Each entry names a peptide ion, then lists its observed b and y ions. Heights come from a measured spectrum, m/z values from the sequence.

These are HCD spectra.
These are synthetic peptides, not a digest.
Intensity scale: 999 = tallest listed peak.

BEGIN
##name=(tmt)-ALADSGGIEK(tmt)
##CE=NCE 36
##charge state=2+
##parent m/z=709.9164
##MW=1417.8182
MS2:
600.355 [999] b4
819.477 [949] y6
301.207 [669] b1
376.276 [539] y1
414.291 [529] b2
1005.541 [400] y8
934.504 [350] y7
505.318 [340] y2
1118.625 [330] y9
485.328 [280] b3
1043.557 [280] b9
732.445 [270] y5
801.430 [250] b7
914.514 [220] b8
675.424 [160] y4
687.387 [160] b5
618.402 [90] y3
744.409 [90] b6
END

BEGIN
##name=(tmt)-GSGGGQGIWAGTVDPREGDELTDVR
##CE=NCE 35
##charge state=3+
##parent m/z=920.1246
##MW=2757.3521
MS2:
643.820 [999] y11^2
274.187 [649] y2
1472.733 [370] b14
843.452 [150] b8
175.119 [140] y1
730.368 [100] b7
1243.093 [100] b23^2
732.389 [70] y6
1029.531 [70] b9
1100.569 [60] b10
1286.634 [60] y11
673.347 [40] b6
1033.480 [30] y9
1258.638 [30] b12
488.267 [20] b4
545.288 [20] b5
603.346 [20] y5
1157.590 [20] b11
287.192 [10] b1
374.224 [10] b2
431.245 [10] b3
1078.514 [10] b20^2
1357.706 [10] b13
END

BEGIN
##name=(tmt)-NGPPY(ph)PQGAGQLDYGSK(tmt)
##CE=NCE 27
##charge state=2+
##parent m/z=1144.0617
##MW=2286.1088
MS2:
683.393 [999] y4
838.370 [789] b5
401.235 [759] b2
344.213 [659] b1
943.948 [519] y15^2
1449.754 [500] y12
1604.731 [470] b13
376.276 [350] y1
972.459 [350] y16^2
1224.642 [240] y10
520.329 [210] y3
1096.584 [200] y8
798.419 [190] y5
1063.481 [190] b7
463.308 [180] y2
911.504 [150] y6
1886.889 [150] y15
1191.540 [140] b9
1943.910 [130] y16
498.287 [110] b3
1376.620 [100] b11
END